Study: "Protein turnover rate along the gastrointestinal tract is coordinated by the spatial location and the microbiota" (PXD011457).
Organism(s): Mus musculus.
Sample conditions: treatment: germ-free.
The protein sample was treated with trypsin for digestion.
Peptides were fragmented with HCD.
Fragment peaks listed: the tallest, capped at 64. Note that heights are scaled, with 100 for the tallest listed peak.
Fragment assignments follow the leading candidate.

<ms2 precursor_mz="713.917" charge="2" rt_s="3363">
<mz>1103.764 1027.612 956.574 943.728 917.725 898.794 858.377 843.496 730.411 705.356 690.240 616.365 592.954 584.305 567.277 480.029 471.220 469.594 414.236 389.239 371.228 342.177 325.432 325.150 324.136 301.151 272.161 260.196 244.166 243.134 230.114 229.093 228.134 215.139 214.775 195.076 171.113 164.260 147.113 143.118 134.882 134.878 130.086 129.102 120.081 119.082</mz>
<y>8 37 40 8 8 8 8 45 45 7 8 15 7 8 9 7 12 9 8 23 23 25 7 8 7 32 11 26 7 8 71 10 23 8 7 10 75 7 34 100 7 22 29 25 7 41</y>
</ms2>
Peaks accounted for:
147.113 → y1 +K
260.196 → y2 +I
389.239 → y3 +E
616.365 → y5 +NL
730.411 → y6 +N
843.496 → y7 +L
956.574 → y8 +L
1027.612 → y9 +A
171.113 → b2 +AV
272.161 → b3 +T
129.102 → y1-H2O
130.086 → y1-NH3
371.228 → y3-H2O
143.118 → a2
244.166 → a3
215.139 → int LE-CO
228.134 → int LN
229.093 → int NN
230.114 → int TQ
243.134 → int LE
301.151 → int TQA
342.177 → int LNN
414.236 → int TQAL
471.220 → int NNLE
Suggested sequence: AVTQALLNNLEIK
Match confidence: near certain, 99%
PTMs: none
Molecular formula: C63H111N17O20
Share of listed intensity explained: 77%
From protein: Beta-1,3-galactosyl-O-glycosyl-glycoprotein beta-1,6-N-acetylglucosaminyltransferase 3 (Gcnt3, Q5JCT0)
Position in protein: 80-92
Species: Mus musculus
Neutral mass: 1425.819 Da